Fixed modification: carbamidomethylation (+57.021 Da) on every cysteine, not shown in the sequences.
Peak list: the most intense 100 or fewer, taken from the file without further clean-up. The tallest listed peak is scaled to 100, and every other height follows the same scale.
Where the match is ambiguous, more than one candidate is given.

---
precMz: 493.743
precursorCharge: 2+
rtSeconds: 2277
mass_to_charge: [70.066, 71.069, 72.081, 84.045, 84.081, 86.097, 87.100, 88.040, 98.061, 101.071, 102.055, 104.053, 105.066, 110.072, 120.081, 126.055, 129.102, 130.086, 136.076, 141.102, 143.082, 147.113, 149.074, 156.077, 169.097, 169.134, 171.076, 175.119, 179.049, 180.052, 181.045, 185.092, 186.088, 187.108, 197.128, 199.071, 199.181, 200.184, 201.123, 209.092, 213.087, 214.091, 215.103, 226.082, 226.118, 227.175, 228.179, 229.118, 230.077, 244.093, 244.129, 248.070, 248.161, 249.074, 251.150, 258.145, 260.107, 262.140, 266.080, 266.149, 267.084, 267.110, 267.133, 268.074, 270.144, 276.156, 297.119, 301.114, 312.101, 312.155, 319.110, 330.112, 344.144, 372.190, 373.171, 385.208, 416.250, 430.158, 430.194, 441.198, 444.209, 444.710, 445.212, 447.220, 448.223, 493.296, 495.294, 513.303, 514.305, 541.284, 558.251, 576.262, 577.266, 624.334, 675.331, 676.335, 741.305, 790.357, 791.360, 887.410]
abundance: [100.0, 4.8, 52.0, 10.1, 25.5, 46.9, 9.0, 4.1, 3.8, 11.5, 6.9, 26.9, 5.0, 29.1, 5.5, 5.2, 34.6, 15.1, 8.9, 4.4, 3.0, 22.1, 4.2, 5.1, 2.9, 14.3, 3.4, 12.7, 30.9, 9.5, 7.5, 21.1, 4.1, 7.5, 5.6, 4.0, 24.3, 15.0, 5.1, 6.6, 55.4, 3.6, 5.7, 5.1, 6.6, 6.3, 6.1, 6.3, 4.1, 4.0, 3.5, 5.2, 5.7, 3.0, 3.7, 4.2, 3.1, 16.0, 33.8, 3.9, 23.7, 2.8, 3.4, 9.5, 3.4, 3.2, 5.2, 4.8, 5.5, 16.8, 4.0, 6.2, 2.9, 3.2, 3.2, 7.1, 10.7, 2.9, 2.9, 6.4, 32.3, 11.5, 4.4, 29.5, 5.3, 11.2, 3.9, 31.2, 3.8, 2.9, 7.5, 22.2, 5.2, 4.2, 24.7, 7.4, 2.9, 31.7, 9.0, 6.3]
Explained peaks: 147.11 y1, 262.14 y2, 447.22 y4, 576.26 y5, 675.33 y6, 790.36 y7, 887.41 y8, 444.21 y8^2+, 197.13 b2, 312.16 b3, 129.10 y1-18, 130.09 y1-17, 244.13 y2-18, 372.19 y3-18, 373.17 y3-17, 430.19 y4-17, 558.25 y5-18, 169.13 a2, 301.11 int(GQD), 344.14 int(DVE), 430.16 int(EGQD), 441.20 int(PDVE), 70.07 immonium P, 72.08 immonium V, 84.05 immonium E-18, 84.08 immonium K-17, 88.04 immonium D, 101.07 immonium Q, 102.06 immonium E, 71.07 immonium P 13C, 444.71 y8^2+ 13C, 445.21 y8^2+ 13C2, 448.22 y4 13C, 577.27 y5 13C, 676.34 y6 13C, 791.36 y7 13C
Proposed sequence: VPDVEGQDK (99%)
Modified residues: none
Formula: C41H67N11O17
Intensity explained: 48%
Cleavages seen: 7 of 8
Residues the ladder does not order: G6-Q7

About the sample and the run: Origin (species): Staphylococcus aureus. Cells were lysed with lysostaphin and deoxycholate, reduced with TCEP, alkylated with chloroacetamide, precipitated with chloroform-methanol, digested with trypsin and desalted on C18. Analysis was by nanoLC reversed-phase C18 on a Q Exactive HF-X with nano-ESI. Sample conditions: strain: SA191REV (sequence type 239); material: cells; medium: LB. Proteolytic enzyme: trypsin.